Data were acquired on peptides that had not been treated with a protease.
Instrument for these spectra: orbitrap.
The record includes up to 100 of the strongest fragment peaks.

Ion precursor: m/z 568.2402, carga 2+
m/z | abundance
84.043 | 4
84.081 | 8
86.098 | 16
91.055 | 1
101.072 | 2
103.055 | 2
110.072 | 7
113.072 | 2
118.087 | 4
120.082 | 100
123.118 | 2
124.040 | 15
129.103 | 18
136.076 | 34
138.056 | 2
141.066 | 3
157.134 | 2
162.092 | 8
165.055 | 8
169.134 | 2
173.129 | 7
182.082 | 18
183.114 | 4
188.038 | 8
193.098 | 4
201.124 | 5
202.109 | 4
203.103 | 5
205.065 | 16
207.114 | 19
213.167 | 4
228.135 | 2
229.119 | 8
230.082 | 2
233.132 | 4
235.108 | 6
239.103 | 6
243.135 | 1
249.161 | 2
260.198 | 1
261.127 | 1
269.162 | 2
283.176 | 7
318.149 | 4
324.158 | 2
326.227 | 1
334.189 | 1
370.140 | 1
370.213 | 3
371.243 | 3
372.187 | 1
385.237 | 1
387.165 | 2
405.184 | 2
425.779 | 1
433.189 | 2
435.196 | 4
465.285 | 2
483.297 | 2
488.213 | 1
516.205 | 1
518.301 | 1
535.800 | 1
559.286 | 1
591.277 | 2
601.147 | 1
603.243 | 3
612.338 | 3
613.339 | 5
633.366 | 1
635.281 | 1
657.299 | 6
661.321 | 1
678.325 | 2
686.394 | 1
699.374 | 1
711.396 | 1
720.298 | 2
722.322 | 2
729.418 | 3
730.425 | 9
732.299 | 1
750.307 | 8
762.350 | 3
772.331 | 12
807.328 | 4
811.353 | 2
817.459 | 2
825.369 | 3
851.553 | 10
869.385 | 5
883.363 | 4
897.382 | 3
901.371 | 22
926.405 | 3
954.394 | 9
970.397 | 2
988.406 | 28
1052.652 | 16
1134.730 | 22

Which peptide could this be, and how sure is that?
FSEDRDFGY, 99%

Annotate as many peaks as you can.
imm(E-H2O) (84.043), imm(F) (120.082), imm(Y) (136.076), y1+ (182.082), a2+ (207.114), b2+ (235.108), y2+ (239.103), b5++ (318.149), internal DRD (387.165), internal SEDR (488.213), internal EDRD (516.205), b5+ (635.281), y5+ (657.299), b6-H2O+ (732.299), b6+ (750.307), y6+ (772.331), a7+ (869.385), y7-H2O+ (883.363), b7+ (897.382), y7+ (901.371), a8+ (926.405), b8+ (954.394), y8-H2O+ (970.397), y8+ (988.406)

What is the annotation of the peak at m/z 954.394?
The ion b8+ accounts for m/z 954.394: the first 8 residues (FSEDRDFG), charge 1+.

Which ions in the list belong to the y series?
y1, y2, y5, y6, y7 and y8.

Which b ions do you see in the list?
b2, b5, b6, b7 and b8.

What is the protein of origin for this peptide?
Ankyrin repeat and LEM domain-containing protein 2 (ANKLE2, Q86XL3), residues 151 to 159.